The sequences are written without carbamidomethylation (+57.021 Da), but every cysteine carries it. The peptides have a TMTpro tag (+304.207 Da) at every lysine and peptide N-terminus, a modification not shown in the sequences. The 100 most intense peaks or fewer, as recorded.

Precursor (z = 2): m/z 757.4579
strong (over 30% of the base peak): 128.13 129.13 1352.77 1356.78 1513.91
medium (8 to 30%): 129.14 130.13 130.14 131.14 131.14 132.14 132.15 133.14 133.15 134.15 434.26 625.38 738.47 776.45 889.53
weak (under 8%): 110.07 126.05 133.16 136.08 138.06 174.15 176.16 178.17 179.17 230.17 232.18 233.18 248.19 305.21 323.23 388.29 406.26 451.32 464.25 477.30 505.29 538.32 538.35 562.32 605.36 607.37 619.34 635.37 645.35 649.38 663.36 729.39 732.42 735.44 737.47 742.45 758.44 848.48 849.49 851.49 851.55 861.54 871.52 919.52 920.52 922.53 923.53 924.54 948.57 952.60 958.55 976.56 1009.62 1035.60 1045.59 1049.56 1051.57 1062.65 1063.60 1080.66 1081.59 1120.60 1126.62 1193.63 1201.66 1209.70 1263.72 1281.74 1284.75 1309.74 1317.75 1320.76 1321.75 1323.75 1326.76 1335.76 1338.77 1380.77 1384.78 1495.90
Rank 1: EAGTLLSSK [confident]
Mods: only the fixed ones
Formula: C54[13C]14H118N12[15N]4O21
Precursor error: +0.3 ppm
Matched intensity: 77%
Cleavages seen: 8 of 8
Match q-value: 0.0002
From protein: Ankyrin repeat and MYND domain containing 2 (Ankmy2, A0ABK0LW01)
Taxon: Rattus norvegicus
Stretches of unproven order: none
Ions assigned: 128.13 (tag reporter) | 129.13 (tag reporter) | 129.14 (tag reporter) | 130.13 (tag reporter) | 130.14 (tag reporter) | 131.14 (tag reporter) | 131.14 (tag reporter) | 132.14 (tag reporter) | 132.15 (tag reporter) | 133.14 (tag reporter) | 133.15 (tag reporter) | 133.16 (tag reporter) | 134.15 (tag reporter) | 305.21 (cleaved tag) | 406.26 (a1) | 434.26 (b1) | 451.32 (y1) | 477.30 (a2) | 505.29 (b2) | 538.35 (y2) | 562.32 (b3) | 607.37 (y3-H2O) | 625.38 (y3) | 635.37 (a4) | 645.35 (b4-H2O) | 663.36 (b4) | 738.47 (y4) | 776.45 (b5) | 851.55 (y5) | 861.54 (a6) | 871.52 (b6-H2O) | 889.53 (b6) | 948.57 (a7) | 952.60 (y6) | 958.55 (b7-H2O) | 976.56 (b7) | 1009.62 (y7) | 1035.60 (a8) | 1045.59 (b8-H2O) | 1062.65 (y8-H2O) | 1063.60 (b8) | 1080.66 (y8) | 1513.91 (p)

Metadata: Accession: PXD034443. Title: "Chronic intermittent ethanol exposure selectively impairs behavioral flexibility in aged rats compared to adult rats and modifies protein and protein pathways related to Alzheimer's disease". Sample species: Rattus norvegicus. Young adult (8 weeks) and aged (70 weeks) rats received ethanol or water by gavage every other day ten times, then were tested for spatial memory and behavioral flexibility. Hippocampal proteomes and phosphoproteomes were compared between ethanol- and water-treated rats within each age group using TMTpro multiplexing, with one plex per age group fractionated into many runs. Sample conditions: material: hippocampus; time: aged (70 weeks old at start); tmt mix: ethanol gavage and water gavage rats; fraction: 6. Proteolytic enzyme: trypsin. Mass spectrometer used: Q Exactive HF.